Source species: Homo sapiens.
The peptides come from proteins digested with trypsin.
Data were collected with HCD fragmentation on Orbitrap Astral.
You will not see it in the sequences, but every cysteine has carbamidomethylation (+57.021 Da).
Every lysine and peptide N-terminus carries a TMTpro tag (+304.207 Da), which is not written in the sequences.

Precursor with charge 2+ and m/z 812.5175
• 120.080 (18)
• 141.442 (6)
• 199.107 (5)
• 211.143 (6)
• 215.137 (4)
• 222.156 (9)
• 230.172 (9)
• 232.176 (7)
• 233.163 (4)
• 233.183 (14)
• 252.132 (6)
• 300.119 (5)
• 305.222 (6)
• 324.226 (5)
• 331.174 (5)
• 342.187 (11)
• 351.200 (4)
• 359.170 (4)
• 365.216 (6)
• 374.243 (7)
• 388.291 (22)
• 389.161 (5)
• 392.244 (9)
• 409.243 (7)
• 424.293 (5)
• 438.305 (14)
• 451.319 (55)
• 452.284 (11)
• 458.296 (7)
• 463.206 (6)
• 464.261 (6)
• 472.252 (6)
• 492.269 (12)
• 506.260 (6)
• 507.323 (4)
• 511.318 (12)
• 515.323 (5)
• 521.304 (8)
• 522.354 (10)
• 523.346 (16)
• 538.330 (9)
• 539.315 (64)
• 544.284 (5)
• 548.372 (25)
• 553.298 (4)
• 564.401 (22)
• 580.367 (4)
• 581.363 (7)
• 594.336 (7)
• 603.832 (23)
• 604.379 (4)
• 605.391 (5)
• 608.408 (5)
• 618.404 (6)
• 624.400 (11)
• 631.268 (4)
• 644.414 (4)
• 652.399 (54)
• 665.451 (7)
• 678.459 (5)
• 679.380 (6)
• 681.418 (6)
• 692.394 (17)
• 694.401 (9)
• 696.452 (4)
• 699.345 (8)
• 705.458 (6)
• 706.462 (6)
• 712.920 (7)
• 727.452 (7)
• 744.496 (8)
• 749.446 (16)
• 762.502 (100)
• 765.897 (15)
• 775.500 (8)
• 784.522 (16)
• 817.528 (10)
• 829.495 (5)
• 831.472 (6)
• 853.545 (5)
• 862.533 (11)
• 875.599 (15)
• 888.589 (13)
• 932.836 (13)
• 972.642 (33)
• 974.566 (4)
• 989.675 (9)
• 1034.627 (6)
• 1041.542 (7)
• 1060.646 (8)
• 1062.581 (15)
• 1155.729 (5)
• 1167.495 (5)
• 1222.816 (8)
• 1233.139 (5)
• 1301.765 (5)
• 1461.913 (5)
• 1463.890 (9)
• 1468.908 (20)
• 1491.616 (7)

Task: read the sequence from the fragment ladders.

The precursor ion at m/z 812.5175 carries charge 2+, so its neutral mass is 1623.020 Da.

y ladder (C-terminus first), start = water + proton (19.018):
y1 451.319: +432.301 = K(+304.21)
y2 564.401: +113.082 = L/I
y3 665.451: +101.050 = T
y4 762.502: +97.051 = P
y5 875.599: +113.097 = L/I
y6 972.642: +97.043 = P
Between the last y ion and the whole peptide (MH+): 651.39 = a stretch that the mass alone does not identify

b ladder from the N-terminus, baseline proton = 1.007:
b1 392.244: +391.237 = S with the terminal +304.21
b2 539.315: +147.071 = F
b3 652.399: +113.084 = L/I
b4 749.446: +97.047 = P
b5 862.533: +113.087 = L/I
b7 1060.646: +198.113 = possibly P + T (order not shown)
MH+ - H2O - last b ion: 545.37 = possibly K(+304.21) + L/I (order not shown)

The peptide comes out as SFLPLPTIK, calculated mass 1623.026 Da. The masses do not tell L from I, so that choice is not read from the ladders.

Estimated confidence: secure
Interpreted peaks:
mz,ion
451.319,y1
564.401,y2
665.451,y3
762.502,y4
875.599,y5
438.305,y5^2+
972.642,y6
392.244,b1
539.315,b2
652.399,b3
749.446,b4
862.533,b5
1060.646,b7
744.496,y4-H2O
521.304,b2-H2O
511.318,a2
624.400,a3
199.107,PT internal
211.143,LP internal
215.137,TI internal
324.226,LPL internal
409.243,PLPT internal
120.080,imm F